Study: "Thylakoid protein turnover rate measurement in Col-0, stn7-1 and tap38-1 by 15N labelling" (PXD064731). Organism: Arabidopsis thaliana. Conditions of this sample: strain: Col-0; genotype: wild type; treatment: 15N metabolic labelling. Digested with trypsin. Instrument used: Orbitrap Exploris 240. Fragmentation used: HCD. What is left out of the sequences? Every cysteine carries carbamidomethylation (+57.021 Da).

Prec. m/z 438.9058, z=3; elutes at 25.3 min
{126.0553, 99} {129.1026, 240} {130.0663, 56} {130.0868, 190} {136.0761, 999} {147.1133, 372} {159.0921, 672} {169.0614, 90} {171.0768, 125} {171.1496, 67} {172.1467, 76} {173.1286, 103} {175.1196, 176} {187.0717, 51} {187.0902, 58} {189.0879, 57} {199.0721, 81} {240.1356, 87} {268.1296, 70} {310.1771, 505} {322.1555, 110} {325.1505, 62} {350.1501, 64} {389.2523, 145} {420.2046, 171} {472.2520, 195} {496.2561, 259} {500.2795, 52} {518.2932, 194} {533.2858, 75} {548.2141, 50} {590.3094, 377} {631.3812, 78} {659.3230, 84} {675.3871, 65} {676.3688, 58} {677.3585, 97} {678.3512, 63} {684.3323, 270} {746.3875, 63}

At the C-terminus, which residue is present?
Residue: arginine (R).

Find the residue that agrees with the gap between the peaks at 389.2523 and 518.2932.
Spacing 129.0409 -> glutamate (E), residue mass 129.0426.

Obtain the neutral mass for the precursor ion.
1313.696 Da, where the mass equals 3 times (m/z − 1.00728).

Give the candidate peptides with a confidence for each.
- IRSDPDLETLR	0.99

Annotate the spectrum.
175.12 is y(1); 389.25 is y(3); 472.25 is b(4); 500.28 is y(4)-H2O; 518.29 is y(4); 631.38 is y(5); 684.33 is b(6)

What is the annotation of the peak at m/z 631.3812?
The m/z 631.3812 peak is y(5), meaning the last 5 residues (LETLR), charge 1+.

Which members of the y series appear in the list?
y1, y3, y4 and y5.

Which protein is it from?
Protein MET1, chloroplastic (MET1, Q94BS2), residues 291 to 301 (not unique: other genes encoding it, 1).